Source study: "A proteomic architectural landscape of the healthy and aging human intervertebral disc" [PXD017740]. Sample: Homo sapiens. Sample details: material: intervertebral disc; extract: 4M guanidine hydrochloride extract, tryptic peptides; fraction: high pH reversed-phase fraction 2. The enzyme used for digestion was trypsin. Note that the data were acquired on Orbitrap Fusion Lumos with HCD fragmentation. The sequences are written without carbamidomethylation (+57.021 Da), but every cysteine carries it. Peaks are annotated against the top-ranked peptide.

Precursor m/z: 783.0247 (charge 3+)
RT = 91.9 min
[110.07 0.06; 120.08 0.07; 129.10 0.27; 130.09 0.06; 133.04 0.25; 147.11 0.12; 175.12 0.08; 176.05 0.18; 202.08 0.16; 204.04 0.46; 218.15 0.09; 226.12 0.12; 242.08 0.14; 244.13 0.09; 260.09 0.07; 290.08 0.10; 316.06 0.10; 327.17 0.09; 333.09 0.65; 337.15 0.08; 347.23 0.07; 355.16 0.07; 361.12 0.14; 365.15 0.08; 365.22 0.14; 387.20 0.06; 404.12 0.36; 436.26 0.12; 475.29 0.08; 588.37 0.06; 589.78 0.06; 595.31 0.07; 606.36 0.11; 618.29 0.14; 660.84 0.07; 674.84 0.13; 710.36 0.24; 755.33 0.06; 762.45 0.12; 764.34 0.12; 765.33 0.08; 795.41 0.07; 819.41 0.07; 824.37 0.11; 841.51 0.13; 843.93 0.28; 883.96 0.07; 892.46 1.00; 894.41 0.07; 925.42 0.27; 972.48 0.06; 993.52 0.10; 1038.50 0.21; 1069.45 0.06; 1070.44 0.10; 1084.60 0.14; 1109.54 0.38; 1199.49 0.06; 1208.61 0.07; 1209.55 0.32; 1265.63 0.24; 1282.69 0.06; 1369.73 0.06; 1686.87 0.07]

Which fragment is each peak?
mz,ion
147.11,y1+
218.15,y2+
365.22,y3+
436.26,y4+
606.36,y6+
762.45,y8+
1282.69,y13+
1369.73,y14+
795.41,y16++
1686.87,y17+
843.93,y17++
892.46,y18++
972.48,y19++
204.04,b1+
333.09,b2+
404.12,b3+
129.10,y1-H2O+
130.09,y1-NH3+
883.96,y18-NH3++
176.05,a1+
361.12,int(EAC)
365.15,int(GYSG)
110.07,imm H
120.08,imm F
133.04,imm C(cam)

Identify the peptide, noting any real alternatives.
[+43.0058]-CEACPPGYSGPTHQGVGLAFAK
Est. probability: 0.90

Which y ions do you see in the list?
y1, y2, y3, y4, y6, y8, y13, y14, y16, y17, y18 and y19.

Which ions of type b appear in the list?
b1, b2 and b3.

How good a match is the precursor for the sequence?
The calculated m/z equals 783.0247; accordingly, the error equals +0.1 ppm.